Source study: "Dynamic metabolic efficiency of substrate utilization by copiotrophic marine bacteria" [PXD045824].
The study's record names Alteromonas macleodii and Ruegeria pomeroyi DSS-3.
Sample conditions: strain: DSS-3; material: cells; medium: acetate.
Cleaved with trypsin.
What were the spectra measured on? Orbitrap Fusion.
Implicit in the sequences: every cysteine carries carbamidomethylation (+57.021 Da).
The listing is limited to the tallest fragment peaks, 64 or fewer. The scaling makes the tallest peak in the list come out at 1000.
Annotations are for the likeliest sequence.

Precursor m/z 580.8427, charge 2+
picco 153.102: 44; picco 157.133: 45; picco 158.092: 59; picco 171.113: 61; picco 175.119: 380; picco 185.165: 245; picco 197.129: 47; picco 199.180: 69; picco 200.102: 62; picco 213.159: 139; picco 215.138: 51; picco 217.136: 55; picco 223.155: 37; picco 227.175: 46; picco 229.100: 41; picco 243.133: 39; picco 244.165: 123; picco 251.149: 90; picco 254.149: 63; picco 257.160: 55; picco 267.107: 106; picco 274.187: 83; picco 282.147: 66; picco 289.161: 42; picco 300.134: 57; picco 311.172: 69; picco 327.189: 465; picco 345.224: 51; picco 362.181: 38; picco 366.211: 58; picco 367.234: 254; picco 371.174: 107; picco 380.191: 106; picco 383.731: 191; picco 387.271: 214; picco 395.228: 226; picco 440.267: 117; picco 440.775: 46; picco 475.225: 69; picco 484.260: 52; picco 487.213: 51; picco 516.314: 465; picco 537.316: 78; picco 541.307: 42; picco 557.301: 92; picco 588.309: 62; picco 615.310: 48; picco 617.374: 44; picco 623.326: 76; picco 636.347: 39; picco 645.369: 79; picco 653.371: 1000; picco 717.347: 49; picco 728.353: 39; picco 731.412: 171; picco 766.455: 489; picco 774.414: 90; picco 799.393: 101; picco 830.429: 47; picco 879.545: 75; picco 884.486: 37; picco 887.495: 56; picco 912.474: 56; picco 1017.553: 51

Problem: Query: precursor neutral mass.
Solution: 1159.671 Da, found by subtracting 1.00728 from the m/z and multiplying the difference by 2.

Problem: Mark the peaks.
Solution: 158.092 [y1-NH3] | 171.113 [internal-GL] | 175.119 [y1] | 185.165 [internal-IV-CO] | 199.180 [internal-LL-CO] | 213.159 [internal-IV] | 215.138 [internal-EI-CO] | 223.155 [internal-LH-CO] | 227.175 [internal-LL] | 243.133 [internal-EI] | 251.149 [internal-LH] | 254.149 [a3] | 257.160 [y2-NH3] | 267.107 [internal-HE] | 274.187 [y2] | 282.147 [b3] | 327.189 [y5^2] | 362.181 [internal-LHE-H2O] | 367.234 [a4] | 380.191 [internal-LHE] | 383.731 [y6^2] | 387.271 [y3] | 395.228 [b4] | 516.314 [y4] | 617.374 [a6] | 636.347 [y5-NH3] | 645.369 [b6] | 653.371 [y5] | 766.455 [y6] | 774.414 [b7] | 879.545 [y7] | 887.495 [b8]

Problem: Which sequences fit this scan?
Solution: (pyro)-QGLLLHEIVR 99%
Looks chimeric with: ARELEEAILELGENR [z=3] - 289.161 [y2] | 475.225 [y4] | 588.309 [y5] | 717.347 [y6] | 728.353 [b6] | 799.393 [b7] | 830.429 [y7] | 912.474 [b8]